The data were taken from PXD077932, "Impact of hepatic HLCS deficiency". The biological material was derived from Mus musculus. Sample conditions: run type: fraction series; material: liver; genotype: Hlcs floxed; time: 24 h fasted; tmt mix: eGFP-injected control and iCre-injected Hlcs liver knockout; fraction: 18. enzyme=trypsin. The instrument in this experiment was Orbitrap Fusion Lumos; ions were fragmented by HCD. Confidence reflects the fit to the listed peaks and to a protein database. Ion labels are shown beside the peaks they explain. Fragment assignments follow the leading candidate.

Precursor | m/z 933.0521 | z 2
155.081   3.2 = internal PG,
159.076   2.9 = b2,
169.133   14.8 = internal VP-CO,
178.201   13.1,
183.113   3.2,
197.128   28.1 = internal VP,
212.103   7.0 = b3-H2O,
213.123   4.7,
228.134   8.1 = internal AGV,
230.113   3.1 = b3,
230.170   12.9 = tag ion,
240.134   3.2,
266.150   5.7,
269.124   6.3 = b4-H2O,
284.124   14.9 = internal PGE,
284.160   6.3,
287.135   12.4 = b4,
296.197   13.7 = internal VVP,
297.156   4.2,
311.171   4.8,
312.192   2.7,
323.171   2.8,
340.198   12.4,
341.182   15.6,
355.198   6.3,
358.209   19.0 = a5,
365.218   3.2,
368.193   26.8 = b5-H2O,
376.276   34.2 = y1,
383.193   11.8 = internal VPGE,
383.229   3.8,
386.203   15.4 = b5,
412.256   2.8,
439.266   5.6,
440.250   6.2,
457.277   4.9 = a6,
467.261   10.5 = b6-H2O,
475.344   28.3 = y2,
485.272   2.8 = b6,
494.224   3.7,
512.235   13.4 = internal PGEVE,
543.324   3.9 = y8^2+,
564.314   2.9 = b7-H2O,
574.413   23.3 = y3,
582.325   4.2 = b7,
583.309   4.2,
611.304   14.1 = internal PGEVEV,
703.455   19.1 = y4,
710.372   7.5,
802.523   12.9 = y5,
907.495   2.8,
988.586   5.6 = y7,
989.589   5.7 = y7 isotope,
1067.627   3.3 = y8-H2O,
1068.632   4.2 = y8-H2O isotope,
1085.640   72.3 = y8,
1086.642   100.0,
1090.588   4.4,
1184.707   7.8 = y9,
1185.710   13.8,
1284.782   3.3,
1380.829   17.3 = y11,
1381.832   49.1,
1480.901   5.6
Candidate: GTAGVVPVVPGEVEVVK[+229.1629]
Probability correct: 99%
PTMs: a TMT 6/10/11-plex tag on K17
Molecular formula: C82[13C]4H146N19[15N]O25
Precursor error: +1.3 ppm
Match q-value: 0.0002
Protein: Mitogen-activated protein kinase 3 (Mapk3, Q63844)
Neutral mass: 1864.090 Da